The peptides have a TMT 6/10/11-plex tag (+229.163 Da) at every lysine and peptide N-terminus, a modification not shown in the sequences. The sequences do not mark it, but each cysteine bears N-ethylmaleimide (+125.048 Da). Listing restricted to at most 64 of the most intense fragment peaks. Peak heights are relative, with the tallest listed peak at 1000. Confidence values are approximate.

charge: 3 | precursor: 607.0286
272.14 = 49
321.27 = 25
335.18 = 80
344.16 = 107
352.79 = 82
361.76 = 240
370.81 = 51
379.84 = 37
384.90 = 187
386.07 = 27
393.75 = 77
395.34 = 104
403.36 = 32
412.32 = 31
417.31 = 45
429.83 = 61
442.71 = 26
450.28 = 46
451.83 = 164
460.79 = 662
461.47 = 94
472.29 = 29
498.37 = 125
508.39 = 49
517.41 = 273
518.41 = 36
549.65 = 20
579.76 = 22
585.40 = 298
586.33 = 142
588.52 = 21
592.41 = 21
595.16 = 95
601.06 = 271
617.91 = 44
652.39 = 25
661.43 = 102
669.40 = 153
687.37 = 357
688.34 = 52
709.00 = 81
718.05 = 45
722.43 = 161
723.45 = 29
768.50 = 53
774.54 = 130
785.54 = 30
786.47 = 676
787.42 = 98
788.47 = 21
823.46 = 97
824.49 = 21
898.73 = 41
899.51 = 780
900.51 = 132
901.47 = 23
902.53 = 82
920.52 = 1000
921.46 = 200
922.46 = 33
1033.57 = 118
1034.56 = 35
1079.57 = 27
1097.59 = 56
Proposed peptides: {"EINTVLPTHSIIPR": "99%"}
Mods: only the fixed ones
Molecular formula: C79[13C]4H140N21[15N]O23
Theoretical neutral mass: 1818.0566 Da
Observed mass: 1818.064 Da
Matched peaks: y8 = 920.52; b6 = 899.51; b5 = 786.47; y8^2+ = 460.79; b4 = 687.37; y5 = 585.40; y9^2+ = 517.41; parent-H2O^3+ = 601.06; y6^2+ = 361.76; y8 M+1 = 921.46; y8-H2O^2+ = 451.83; y6 = 722.43; b4-H2O = 669.40; b6 M+1 = 900.51; b12^2+ = 774.54; y4 = 498.37; y9 = 1033.57; b4^2+ = 344.16; b10^2+ = 661.43; b5 M+1 = 787.42; y7 = 823.46; y8-H2O = 902.53; b11-H2O^2+ = 709.00; b8 = 1097.59; b5-H2O = 768.50; b4 M+1 = 688.34; y2 = 272.14; b11^2+ = 718.05; y9 M+1 = 1034.56; y7^2+ = 412.32; y6 M+1 = 723.45; b2 = 472.29; b8-H2O = 1079.57; b10-H2O^2+ = 652.39; y7 M+1 = 824.49

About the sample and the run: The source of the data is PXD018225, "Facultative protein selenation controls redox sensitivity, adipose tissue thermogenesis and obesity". Source organism: Mus musculus. The protease used was trypsin. The instrument was LTQ Orbitrap Velos, and the fragmentation method was CID. Low-resolution MS/MS; allow 0.5 m/z on fragment masses.